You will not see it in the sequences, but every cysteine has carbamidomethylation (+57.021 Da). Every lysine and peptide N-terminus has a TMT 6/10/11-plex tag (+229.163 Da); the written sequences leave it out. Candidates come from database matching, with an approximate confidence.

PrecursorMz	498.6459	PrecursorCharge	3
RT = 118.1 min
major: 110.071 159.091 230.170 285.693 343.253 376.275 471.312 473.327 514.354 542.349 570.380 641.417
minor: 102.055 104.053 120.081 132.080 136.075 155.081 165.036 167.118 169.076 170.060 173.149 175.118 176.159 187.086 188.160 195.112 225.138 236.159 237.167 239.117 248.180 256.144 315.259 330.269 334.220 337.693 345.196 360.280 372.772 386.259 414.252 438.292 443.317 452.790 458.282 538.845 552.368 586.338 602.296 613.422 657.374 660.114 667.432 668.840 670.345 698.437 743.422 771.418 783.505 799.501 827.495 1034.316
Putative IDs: {"LQAVWPPPK": "very strong"}
Molecular formula: C67[13C]8H118N14[15N]2O15
Monoisotopic mass: 1492.9172 Da
Mass error: -0.9 ppm
Cleavages seen: 8 of 8
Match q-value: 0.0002
From protein: Formin-1 (Fmn1, Q05860)
Protein positions: 699-707
Order not fixed by the main ion series: none
Fragment ions:
imm(W): 159.091
int(PP-CO): 167.118
int(PP): 195.112
cleaved tag: 230.170
y2++: 237.167
y3++: 285.693
a1: 315.259
y4++: 334.220
b1: 343.253
y1: 376.275
a2: 443.317
b2: 471.312
y2: 473.327
a3: 514.354
b3: 542.349
y3-H2O: 552.368
y3: 570.380
a4: 613.422
b4: 641.417
y4: 667.432
a5: 799.501
b5: 827.495

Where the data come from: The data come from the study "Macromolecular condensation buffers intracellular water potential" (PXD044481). Sample organism: Mus musculus. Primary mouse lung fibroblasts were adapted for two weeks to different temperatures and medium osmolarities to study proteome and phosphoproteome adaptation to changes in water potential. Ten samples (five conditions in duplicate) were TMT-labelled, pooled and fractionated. Proteins were digested with trypsin. These are HCD spectra acquired on Q Exactive.